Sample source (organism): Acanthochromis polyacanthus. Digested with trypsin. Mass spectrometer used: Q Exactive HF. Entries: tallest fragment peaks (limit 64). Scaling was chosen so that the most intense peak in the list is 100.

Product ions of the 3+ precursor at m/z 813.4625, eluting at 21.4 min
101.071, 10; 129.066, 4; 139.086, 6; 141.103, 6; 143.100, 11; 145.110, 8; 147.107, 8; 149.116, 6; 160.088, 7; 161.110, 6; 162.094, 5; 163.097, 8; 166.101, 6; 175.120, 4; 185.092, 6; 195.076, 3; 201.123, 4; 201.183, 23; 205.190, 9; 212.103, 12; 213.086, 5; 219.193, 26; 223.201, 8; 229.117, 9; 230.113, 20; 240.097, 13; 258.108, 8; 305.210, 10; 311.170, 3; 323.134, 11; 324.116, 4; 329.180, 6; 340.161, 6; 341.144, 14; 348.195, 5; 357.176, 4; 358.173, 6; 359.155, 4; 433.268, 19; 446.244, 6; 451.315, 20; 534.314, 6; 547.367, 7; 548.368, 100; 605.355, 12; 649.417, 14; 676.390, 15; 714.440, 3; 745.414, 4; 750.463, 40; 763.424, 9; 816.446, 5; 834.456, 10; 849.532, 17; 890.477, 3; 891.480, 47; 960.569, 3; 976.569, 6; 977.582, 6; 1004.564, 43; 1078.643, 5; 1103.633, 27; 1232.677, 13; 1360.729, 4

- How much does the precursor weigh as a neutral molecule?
  The neutral mass is 2437.366 Da, from (m/z − 1.00728) × 3.

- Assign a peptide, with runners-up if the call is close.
  [+304.2054]-QTAASAGLVEQTQVTTPK[+304.2054]
Match probability: 0.99
Other possibilities: nothing close

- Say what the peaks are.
  immonium Q 101.071
int(AG) 129.066
int(VT) 201.123
int(QT-H2O) 212.103
int(VE) 229.117
int(QT) 230.113
int(EQ-H2O) 240.097
int(EQ) 258.108
cleaved tag 305.210
int(TQV-H2O) 311.170
int(TQV) 329.180
int(QTQ-H2O) 340.161
int(EQT-H2O) 341.144
int(VEQ) 357.176
int(QTQ) 358.173
int(EQT) 359.155
b1 433.268
y1 451.315
b2 534.314
y2 548.368
b3 605.355
y3 649.417
b4 676.390
b5-H2O 745.414
y4 750.463
b5 763.424
b6-H2O 816.446
b6 834.456
y5 849.532
b7 891.480
y6-NH3 960.569
a8 976.569
y6 977.582
b8 1004.564
y7 1078.643
b9 1103.633
b10 1232.677
b11 1360.729

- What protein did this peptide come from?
  Synapsin-1 (A0A3Q1EWT8), residues 82 to 99.

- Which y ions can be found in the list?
  y1, y2, y3, y4, y5, y6 and y7.

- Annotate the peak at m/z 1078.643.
  The signal at m/z 1078.643 is annotated y7: the last 7 residues (TQVTTPK), charge 1+.